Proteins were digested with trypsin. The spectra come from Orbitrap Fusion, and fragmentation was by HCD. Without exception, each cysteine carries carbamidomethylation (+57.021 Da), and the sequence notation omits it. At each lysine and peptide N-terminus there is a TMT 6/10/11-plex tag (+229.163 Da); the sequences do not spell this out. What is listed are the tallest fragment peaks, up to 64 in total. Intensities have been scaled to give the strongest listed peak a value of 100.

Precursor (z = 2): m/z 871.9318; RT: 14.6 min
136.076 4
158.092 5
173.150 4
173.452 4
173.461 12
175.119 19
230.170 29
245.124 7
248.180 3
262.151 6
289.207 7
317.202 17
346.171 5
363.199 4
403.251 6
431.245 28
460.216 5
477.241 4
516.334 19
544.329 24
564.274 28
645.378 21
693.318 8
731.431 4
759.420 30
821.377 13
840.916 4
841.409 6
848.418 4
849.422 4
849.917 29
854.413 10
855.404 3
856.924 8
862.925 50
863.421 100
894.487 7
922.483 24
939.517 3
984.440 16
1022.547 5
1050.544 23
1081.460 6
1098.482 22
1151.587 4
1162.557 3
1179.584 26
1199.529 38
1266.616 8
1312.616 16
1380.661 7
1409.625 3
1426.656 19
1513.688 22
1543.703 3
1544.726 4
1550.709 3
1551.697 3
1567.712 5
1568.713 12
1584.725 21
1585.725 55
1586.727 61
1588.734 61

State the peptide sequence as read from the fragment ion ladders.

Precursor (2+) at m/z 871.9318: neutral mass 1741.849 Da.

y series, C-terminal residue first, counted from water plus a proton (19.018):
y1 175.119: +156.101 = R
y2 262.151: +87.032 = S
y3 363.199: +101.048 = T
y4 477.241: +114.042 = N
y5 564.274: +87.033 = S
y6 693.318: +129.044 = E
y7 821.377: +128.059 = Q
y8 984.440: +163.063 = Y
y9 1098.482: +114.042 = N
y10 1199.529: +101.047 = T
y11 1312.616: +113.087 = L/I
y12 1426.656: +114.040 = N
What is left from the last y ion to MH+: 316.20 = S with the terminal +229.16

The b series goes from the N-terminus, and its starting value is a proton (1.007):
b1 317.202: +316.195 = S with the terminal +229.16
b2 431.245: +114.043 = N
b3 544.329: +113.084 = L/I
b4 645.378: +101.049 = T
b5 759.420: +114.042 = N
b6 922.483: +163.063 = Y
b7 1050.544: +128.061 = Q
b8 1179.584: +129.040 = E
b9 1266.616: +87.032 = S
b10 1380.661: +114.045 = N
Spacing between the final b ion and MH+ minus water: 344.18 = a stretch of undetermined residues

Spectrum assigned to SNLTNYQESNTSR (calc. 1741.843 Da). Caveat: nothing in these steps tells L from I.

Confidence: secure
Peaks accounted for: 175.12 = y1 +R; 262.15 = y2 +S; 363.20 = y3 +T; 477.24 = y4 +N; 564.27 = y5 +S; 693.32 = y6 +E; 821.38 = y7 +Q; 984.44 = y8 +Y; 1098.48 = y9 +N; 1199.53 = y10 +T; 1312.62 = y11 +L; 1426.66 = y12 +N; 317.20 = b1 +S; 431.25 = b2 +N; 544.33 = b3 +L; 645.38 = b4 +T; 759.42 = b5 +N; 922.48 = b6 +Y; 1050.54 = b7 +Q; 1179.58 = b8 +E; 1266.62 = b9 +S; 1380.66 = b10 +N; 158.09 = y1-NH3; 245.12 = y2-NH3; 346.17 = y3-NH3; 460.22 = y4-NH3; 1081.46 = y9-NH3; 1409.63 = y12-NH3; 1162.56 = b8-NH3; 289.21 = a1; 403.25 = a2; 516.33 = a3; 894.49 = a6; 1022.55 = a7; 1151.59 = a8; 862.93 = precursor-H2O^2; 863.42 = precursor-NH3^2; 136.08 = Imm-Y; 230.17 = intact tag